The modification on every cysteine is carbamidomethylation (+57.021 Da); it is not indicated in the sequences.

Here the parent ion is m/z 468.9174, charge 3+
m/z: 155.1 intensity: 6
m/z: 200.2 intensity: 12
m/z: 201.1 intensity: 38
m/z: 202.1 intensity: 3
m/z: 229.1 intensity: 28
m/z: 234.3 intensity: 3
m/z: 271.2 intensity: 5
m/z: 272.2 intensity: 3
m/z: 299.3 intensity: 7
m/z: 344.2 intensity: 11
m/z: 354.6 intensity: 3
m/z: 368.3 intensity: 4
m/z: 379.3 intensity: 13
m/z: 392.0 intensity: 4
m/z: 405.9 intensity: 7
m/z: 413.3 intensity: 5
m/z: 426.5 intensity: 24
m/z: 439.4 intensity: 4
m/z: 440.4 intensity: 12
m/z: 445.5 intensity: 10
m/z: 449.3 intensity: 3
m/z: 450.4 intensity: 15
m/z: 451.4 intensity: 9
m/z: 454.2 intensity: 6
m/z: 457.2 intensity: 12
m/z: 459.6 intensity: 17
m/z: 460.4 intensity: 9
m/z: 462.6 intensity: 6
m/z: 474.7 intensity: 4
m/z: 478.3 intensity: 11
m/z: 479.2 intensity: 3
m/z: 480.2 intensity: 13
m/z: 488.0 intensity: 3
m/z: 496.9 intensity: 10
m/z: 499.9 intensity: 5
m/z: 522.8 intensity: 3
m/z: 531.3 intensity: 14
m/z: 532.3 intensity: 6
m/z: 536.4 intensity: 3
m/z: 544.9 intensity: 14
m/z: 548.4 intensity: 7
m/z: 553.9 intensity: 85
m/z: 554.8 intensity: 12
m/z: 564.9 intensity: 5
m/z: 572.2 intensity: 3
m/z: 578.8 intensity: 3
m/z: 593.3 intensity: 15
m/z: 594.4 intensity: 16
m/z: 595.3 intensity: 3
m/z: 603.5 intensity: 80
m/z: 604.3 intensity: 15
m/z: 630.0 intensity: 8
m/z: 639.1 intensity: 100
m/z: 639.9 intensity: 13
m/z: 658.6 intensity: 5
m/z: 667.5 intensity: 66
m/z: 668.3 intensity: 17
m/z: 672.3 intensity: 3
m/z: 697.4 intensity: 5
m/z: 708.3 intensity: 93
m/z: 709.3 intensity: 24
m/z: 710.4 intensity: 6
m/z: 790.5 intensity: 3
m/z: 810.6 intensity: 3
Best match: AGAVNLHTYVFGR
Match confidence: confident, 99%
PTMs: none
Calculated mass: 1403.7310 Da
Intensity explained: 50%
Cleavages seen: 8 of 12
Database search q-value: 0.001
Order taken from the database: H7-Y9, F11-R13
Fragment ions: 379.3 [y3 +FGR] | 478.3 [y4 +V] | 440.4 [y7^2+ +HTY] | 496.9 [y8^2+ +L] | 553.9 [y9^2+ +N] | 603.5 [y10^2+ +V] | 639.1 [y11^2+ +A] | 426.5 [y11^3+] | 667.5 [y12^2+ +G] | 445.5 [y12^3+] | 200.2 [b3 +AGA] | 299.3 [b4 +V] | 413.3 [b5 +N] | 544.9 [y9-H2O^2+] | 594.4 [y10-H2O^2+] | 630.0 [y11-H2O^2+] | 479.2 [y4 isotope]

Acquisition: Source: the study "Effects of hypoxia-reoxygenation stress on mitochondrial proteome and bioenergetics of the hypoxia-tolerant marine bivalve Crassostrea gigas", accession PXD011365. Organism of origin: Magallana gigas. Sample conditions: material: gill mitochondria; extract: phosphoprotein-enriched mitochondrial proteins. Digestion was done with trypsin. Fragment tolerance: 0.5 m/z.